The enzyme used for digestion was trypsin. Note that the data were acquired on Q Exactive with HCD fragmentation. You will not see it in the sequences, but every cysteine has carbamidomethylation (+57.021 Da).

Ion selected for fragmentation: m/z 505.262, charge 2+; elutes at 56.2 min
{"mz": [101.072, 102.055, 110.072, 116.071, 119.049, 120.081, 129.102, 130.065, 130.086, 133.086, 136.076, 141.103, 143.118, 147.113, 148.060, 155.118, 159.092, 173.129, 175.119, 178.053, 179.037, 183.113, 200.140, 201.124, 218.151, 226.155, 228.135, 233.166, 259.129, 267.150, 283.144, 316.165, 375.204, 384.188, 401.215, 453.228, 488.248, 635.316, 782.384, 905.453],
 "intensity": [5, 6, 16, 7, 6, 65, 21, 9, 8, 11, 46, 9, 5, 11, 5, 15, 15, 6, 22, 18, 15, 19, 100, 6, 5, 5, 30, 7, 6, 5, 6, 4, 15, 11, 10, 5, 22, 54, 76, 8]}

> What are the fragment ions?
102.055 = Imm-E; 120.081 = Imm-F; 175.119 = y1; 200.140 = a2; 228.135 = b2; 375.204 = b3; 384.188 = y3-NH3; 401.215 = y3; 488.248 = y4; 635.316 = y5; 782.384 = y6

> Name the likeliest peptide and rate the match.
1. NLFFSPER	0.99

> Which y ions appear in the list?
y1, y3, y4, y5 and y6.

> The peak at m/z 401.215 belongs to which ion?
The m/z 401.215 peak is y3, meaning the last 3 residues (PER), charge 1+.